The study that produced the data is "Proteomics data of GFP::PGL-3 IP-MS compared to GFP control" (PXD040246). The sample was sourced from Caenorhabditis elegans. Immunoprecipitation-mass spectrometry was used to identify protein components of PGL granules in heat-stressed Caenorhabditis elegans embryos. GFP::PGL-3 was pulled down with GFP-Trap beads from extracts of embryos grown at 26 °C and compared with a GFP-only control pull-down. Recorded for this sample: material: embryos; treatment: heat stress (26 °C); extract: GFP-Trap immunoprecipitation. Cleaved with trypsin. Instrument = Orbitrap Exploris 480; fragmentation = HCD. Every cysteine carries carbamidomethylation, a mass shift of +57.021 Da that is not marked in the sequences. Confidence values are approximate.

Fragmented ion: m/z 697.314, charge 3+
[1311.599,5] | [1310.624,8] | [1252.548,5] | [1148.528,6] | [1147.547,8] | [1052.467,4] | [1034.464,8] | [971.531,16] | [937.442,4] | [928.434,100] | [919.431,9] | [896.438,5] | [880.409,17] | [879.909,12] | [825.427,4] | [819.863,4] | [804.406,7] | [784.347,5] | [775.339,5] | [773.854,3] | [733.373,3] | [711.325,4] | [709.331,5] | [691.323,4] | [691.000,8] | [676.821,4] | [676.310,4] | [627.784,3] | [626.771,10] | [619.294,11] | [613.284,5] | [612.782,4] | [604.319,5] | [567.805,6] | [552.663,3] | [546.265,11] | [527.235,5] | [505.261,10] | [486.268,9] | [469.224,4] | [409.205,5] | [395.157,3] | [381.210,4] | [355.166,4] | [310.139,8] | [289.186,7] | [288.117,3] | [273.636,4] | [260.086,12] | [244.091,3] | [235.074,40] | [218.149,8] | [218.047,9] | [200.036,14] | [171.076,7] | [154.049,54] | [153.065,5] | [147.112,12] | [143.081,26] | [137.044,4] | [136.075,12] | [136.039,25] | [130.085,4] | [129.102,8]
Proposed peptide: SM[Oxidation]PPDVHYLDDAEVSEAAK (confident, 99%)
Modified residues: oxidation on M2; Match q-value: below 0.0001; Protein match: Clustered mitochondria protein homolog (clu-1, P34466); Protein positions: 571-589; Species: Caenorhabditis elegans; Measured neutral mass: 2088.920 Da
Fragment assignments:
y1 147.112
y2 218.149
y3 289.186
y5 505.261
y7 733.373
y8 804.406
y9 919.431
y10 1034.464
y11 1147.547
y16^2 879.909
y17^2 928.434
y17^3 619.294
b2 235.074
y1-H2O 129.102
y1-NH3 130.085
b2-CH4SO 171.076
int. AA 143.081
int. SEA 288.117
int. PPD 310.139
int. PPDV 409.205
int. PPDVH 546.265
int. PPDVHY 709.331
immonium Y 136.075
y16^2+i 880.409